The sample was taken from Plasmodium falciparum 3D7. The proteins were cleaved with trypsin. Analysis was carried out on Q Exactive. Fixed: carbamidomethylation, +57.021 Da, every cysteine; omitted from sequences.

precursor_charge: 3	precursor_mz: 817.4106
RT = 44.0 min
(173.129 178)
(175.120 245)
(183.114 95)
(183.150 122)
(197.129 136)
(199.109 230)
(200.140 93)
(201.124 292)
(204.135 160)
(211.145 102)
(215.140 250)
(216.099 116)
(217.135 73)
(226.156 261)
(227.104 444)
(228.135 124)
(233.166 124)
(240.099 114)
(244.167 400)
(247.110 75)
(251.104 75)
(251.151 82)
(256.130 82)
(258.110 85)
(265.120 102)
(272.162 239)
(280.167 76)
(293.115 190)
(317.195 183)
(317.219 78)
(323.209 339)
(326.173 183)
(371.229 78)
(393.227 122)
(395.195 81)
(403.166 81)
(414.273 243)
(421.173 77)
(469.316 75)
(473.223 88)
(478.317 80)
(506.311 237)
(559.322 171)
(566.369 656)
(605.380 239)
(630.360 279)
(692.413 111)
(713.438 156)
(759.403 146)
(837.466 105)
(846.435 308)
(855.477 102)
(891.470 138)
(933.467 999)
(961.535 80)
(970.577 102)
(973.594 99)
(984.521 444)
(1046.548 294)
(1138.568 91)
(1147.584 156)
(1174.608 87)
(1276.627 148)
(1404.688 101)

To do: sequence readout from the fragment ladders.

At charge 3+, a precursor m/z of 817.4106 gives a neutral mass of 2449.210 Da.

y series read C-terminus first; origin at water plus a proton (19.018):
y1 175.120: +156.102 = R
y3 317.195: +142.075 = tentatively A + A
y5 559.322: +242.127 = a gap that could be E + L/I, or K + N
y6 630.360: +71.038 = A
y7 759.403: +129.043 = E
y8 846.435: +87.032 = S
y9 933.467: +87.032 = S
y10 1046.548: +113.081 = L/I
y11 1174.608: +128.060 = Q
From the last y ion to the whole peptide (MH+): 1275.61 = an unresolved gap

b series, N-terminal residue first, counted from a proton (1.007):
b 393.227: +392.220 = an unresolved gap
b 506.311: +113.084 = L/I
b 605.380: +99.069 = V
b 692.413: +87.033 = S
b 855.477: +163.064 = Y
b 984.521: +129.044 = E
b 1147.584: +163.063 = Y
b 1276.627: +129.043 = E
b 1404.688: +128.061 = Q

The steps fix [gap 392.220]LVSYEYEQLSSEA[gap 242.127][gap 142.075]R, where a mass stands for residues that they leave open. Each L may be isoleucine.

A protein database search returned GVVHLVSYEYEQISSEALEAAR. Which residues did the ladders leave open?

392.220: GVVH, 392.217 by calculation
242.127: LE, 242.127 by calculation
142.075: AA, 142.074 by calculation
The whole peptide comes to 2449.213 Da, against 2449.210 measured.

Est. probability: 0.99
Fragment matches: 933.467 [y9]; 984.521 [b9]; 846.435 [y8]; 1046.548 [y10]; 201.124 [int(IS)]; 630.360 [y6]; 175.120 [y1]; 605.380 [b6]; 506.311 [b5]; 293.115 [int(YE)]; 317.195 [y3]; 173.129 [int(IS-CO)]; 559.322 [y5]; 1147.584 [b10]; 1276.627 [b11]; 759.403 [y7]; 393.227 [b4]; 240.099 [int(EQ-H2O)]; 692.413 [b7]; 837.466 [b8-H2O]; 855.477 [b8]; 265.120 [int(YE-CO)]; 1404.688 [b12]; 183.114 [int(IS-H2O)]; 1138.568 [b21 2+]; 1174.608 [y11]; 258.110 [int(EQ)]; 251.151 [int(HL)]; 403.166 [int(YEQ-H2O)]; 478.317 [a5]; 421.173 [int(YEQ)]; 280.167 [y5 2+]; 251.104 [int(SY)]